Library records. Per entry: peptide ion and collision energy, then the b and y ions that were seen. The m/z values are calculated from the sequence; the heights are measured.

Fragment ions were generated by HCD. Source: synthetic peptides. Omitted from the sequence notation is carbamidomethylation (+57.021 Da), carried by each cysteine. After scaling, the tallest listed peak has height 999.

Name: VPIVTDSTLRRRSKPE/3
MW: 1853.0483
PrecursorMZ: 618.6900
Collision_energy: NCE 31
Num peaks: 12
148.060 421 y1
187.108 105 y3^2+
197.128 368 b2
245.113 368 y2
310.213 158 b3
615.357 736 y10^2+
625.356 105 b6
672.871 105 y11^2+
723.395 526 y12^2+
772.929 999 y13^2+
829.471 999 y14^2+
877.997 578 y15^2+

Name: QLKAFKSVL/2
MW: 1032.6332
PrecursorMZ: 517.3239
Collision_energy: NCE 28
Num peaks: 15
132.102 410 y1
231.170 392 y2
242.150 392 b2
358.726 89 b6^2+
396.753 268 y7^2+
402.242 125 b7^2+
446.297 268 y4
451.777 464 b8^2+
453.295 125 y8^2+
588.350 250 b5
593.366 339 y5
664.403 428 y6
716.445 125 b6
792.498 999 y7
803.477 125 b7

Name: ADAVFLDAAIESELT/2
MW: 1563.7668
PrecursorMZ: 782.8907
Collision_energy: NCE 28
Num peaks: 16
120.066 290 y1
187.071 180 b2
233.150 609 y2
258.108 999 b3
357.177 749 b4
449.224 90 y4
504.245 480 b5
578.267 150 y5
617.329 480 b6
691.351 200 y6
732.356 230 b7
803.393 430 b8
874.430 679 b9
987.515 440 b10
1116.557 320 b11
1332.632 80 b13

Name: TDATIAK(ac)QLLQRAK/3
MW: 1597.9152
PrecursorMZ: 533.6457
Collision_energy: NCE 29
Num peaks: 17
147.113 20 y1
217.082 290 b2
288.119 70 b3
374.251 40 y3
389.167 20 b4
502.310 60 y4
513.825 70 y8^2+
549.343 280 y9^2+
605.885 370 y10^2+
615.394 70 y5
656.409 440 y11^2+
691.928 999 y12^2+
728.478 50 y6
749.441 400 y13^2+
856.536 70 y7
1026.642 30 y8
1097.679 60 y9

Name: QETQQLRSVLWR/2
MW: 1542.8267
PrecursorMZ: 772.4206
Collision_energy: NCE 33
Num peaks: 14
175.119 999 y1
258.108 140 b2
359.156 120 b3
361.198 170 y2
474.282 150 y3
573.351 90 y4
592.325 120 b10^2+
593.346 90 y9^2+
643.870 829 y10^2+
660.383 240 y5
884.458 110 b7
1070.559 100 b9
1183.643 210 b10
1369.722 330 b11

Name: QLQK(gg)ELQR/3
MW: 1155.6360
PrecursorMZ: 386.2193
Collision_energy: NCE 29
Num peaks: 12
175.119 370 y1
208.634 30 y3^2+
242.150 140 b2
303.178 769 y2
370.208 60 b3
371.198 30 b5^2+
394.225 70 y5^2+
416.262 999 y3
458.254 10 y6^2+
545.304 659 y4
787.442 60 y5
915.501 10 y6